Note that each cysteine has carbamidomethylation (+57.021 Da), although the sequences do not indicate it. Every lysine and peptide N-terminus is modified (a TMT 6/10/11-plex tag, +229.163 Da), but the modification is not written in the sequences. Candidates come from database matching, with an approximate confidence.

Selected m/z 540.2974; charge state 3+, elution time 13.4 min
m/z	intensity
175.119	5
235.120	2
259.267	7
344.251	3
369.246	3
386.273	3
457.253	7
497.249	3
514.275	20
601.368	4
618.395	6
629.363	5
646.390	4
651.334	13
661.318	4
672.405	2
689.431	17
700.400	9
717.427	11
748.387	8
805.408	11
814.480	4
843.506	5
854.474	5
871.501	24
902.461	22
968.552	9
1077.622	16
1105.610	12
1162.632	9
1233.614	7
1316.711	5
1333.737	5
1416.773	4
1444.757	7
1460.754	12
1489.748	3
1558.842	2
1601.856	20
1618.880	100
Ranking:
1. RPYAPGPHGPGQR	confident, 99%
Modifications: only the fixed ones; Monoisotopic mass: 1617.8691 Da; Share of listed intensity explained: 84%; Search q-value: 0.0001; Protein's organism: Bacillus subtilis; Precursor neutral mass: 1617.870 Da
Ion assignments: 1618.880 precursor, 871.501 b6, 902.461 y9, 514.275 y5, 689.431 a4, 1077.622 a8, 651.334 y6, 1105.610 b8, 717.427 b4, 805.408 y8, 968.552 b7, 1162.632 b9, 700.400 b4-NH3, 748.387 y7, 1444.757 b12, 457.253 y4, 1233.614 y12, 618.395 a3, 854.474 b6-NH3, 843.506 a6, 629.363 b3-NH3, 1316.711 b11, 175.119 y1, 814.480 b5, 646.390 b3, 1416.773 a12, 497.249 y5-NH3, 386.273 b1, 235.120 int(PH)

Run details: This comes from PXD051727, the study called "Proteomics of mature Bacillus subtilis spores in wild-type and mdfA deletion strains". Sample from Bacillus subtilis PY79. Recorded for this sample: strain: PY79; material: mature spores; extract: high pH reversed-phase peptide fraction; fraction: 4. The sample was digested using trypsin. The spectra were recorded on Orbitrap Fusion.